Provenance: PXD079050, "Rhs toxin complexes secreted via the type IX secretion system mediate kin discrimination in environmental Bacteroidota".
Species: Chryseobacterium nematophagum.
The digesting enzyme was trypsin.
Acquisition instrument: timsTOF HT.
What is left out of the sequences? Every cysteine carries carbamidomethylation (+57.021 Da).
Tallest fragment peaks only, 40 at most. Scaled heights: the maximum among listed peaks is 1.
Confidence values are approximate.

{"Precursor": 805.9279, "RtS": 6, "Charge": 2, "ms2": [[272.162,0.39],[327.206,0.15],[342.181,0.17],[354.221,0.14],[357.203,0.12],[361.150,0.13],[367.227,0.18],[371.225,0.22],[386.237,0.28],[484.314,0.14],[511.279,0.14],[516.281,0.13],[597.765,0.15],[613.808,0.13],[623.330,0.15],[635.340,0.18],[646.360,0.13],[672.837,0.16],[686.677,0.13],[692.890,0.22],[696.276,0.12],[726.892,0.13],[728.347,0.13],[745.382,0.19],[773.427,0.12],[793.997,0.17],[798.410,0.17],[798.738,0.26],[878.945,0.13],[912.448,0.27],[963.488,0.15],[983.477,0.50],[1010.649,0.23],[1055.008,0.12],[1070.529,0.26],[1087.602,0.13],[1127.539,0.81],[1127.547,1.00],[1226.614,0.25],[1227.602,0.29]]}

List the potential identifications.
SALIVGSAMASFTVEK (confidence 99%)

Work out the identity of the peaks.
272.162 is b3, 367.227 is b4-H2O, 484.314 is b5, 613.808 is y12++, 623.330 is y5, 726.892 is y14++, 912.448 is y8, 983.477 is y9, 1070.529 is y10, 1127.539 is y11, 1226.614 is y12